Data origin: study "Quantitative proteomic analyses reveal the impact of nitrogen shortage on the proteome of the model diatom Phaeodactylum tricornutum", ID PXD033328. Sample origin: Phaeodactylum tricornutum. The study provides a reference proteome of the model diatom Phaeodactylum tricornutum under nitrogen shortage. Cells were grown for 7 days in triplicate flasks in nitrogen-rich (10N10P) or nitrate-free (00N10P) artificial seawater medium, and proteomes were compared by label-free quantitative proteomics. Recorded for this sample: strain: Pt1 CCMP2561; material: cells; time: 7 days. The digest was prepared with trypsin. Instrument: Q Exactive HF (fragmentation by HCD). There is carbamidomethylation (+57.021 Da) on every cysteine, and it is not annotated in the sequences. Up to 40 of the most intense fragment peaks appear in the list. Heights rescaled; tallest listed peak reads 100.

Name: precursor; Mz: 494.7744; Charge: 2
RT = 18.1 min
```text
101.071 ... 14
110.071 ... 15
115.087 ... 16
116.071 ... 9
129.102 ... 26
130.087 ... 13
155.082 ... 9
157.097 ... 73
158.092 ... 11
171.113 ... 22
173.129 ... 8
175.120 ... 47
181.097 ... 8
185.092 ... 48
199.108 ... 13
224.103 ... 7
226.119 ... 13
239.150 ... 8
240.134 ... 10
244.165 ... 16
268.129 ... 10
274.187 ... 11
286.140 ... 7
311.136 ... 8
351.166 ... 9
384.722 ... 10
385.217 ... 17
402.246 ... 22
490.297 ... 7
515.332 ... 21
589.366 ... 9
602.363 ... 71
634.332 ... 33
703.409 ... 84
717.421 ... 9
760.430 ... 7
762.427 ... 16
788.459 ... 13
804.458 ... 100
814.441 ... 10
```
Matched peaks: y1 175.120; y2 274.187; y3 402.246; y4 515.332; y5 602.363; y6 703.409; y7 804.458; b2 185.092; b3 286.140; y1-NH3 158.092; y3-NH3 385.217; b3-H2O 268.129; a2 157.097; internal-PT-CO 171.113; internal-PT-H2O 181.097; internal-PT 199.108; imm(Q) 101.071
Proposed sequence: SPTTSIQVR
Confidence: 99%
Monoisotopic mass: 987.5349 Da
Precursor error: -0.7 ppm
Share of listed intensity explained: 67%
Bond coverage: 7 of 8
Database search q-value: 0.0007
Taxon: Phaeodactylum tricornutum
Order taken from the database: S1-P2